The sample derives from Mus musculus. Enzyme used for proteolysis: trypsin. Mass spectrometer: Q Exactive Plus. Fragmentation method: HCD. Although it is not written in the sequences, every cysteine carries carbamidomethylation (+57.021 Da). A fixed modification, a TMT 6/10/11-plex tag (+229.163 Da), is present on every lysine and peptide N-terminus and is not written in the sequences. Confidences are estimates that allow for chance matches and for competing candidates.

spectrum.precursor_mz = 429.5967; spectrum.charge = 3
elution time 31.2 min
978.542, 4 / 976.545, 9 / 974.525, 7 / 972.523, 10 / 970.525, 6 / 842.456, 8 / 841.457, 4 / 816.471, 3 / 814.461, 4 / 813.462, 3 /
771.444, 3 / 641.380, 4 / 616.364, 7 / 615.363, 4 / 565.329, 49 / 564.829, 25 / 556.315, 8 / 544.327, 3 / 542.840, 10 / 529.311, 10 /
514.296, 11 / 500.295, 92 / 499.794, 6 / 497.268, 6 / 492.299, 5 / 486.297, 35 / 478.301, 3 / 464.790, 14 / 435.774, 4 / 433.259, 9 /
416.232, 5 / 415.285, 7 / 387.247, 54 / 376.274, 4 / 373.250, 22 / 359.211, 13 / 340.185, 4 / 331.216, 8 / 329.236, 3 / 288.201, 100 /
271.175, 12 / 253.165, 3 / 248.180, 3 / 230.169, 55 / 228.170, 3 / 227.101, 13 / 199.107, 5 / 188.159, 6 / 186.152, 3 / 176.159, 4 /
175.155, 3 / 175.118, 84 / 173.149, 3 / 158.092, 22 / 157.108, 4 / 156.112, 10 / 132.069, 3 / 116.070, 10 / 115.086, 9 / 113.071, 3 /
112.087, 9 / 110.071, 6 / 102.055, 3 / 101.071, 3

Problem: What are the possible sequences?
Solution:
- EGKPELR (confident)

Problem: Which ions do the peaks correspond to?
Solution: 102.055 = imm(E); 112.087 = imm(R-NH3); 157.108 = y1-H2O; 158.092 = y1-NH3; 175.118 = y1; 199.107 = internal-PE-CO; 227.101 = internal-PE; 230.169 = cleaved tag; 271.175 = y2-NH3; 288.201 = y2; 331.216 = a1; 340.185 = internal-PEL; 359.211 = b1; 387.247 = b3++; 415.285 = internal-GK; 416.232 = b2; 435.774 = b4++; 464.790 = y6++; 497.268 = y4-NH3; 500.295 = b5++; 514.296 = y4; 641.380 = internal-GKPE